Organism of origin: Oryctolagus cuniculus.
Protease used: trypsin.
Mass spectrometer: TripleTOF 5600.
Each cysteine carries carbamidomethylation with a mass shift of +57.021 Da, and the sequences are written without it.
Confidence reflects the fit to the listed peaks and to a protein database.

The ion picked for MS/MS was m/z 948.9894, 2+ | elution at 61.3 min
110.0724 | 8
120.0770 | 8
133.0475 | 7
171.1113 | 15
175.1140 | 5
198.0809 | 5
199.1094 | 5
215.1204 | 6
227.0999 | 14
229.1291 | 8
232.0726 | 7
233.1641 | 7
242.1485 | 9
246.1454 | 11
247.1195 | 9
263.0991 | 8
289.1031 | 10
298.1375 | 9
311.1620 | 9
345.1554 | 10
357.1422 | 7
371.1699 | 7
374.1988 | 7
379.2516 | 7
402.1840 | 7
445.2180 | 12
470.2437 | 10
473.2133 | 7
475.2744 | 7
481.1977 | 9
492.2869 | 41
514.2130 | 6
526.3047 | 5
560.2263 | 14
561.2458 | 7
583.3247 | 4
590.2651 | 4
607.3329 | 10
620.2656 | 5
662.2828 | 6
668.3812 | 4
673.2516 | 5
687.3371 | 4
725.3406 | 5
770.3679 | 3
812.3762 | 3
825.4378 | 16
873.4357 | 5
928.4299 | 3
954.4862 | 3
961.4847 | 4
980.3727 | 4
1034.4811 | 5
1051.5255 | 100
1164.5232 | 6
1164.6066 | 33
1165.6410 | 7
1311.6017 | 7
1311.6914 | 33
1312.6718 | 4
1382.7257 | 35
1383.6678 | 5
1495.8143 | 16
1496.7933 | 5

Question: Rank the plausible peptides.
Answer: LGACLAFLPEAFDFVAR
Estimated confidence: 0.99

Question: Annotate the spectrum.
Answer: b2 = 171.1113, y2-NH3 = 229.1291, b3 = 242.1485, b4 = 402.1840, y4-NH3 = 475.2744, y4 = 492.2869, y5 = 607.3329, y7 = 825.4378, y8 = 954.4862, y9-NH3 = 1034.4811, y9 = 1051.5255, y10 = 1164.6066, y11 = 1311.6914, y12 = 1382.7257, y13 = 1495.8143

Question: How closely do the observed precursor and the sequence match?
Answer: The calculated m/z equals 948.9875; accordingly, the error equals +2.0 ppm.

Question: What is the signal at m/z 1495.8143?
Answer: The peak at m/z 1495.8143 is assigned to y13, which represents the last 13 residues (LAFLPEAFDFVAR), charge 1+.

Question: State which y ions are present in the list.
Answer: y4, y5, y7, y8, y9, y10, y11, y12 and y13.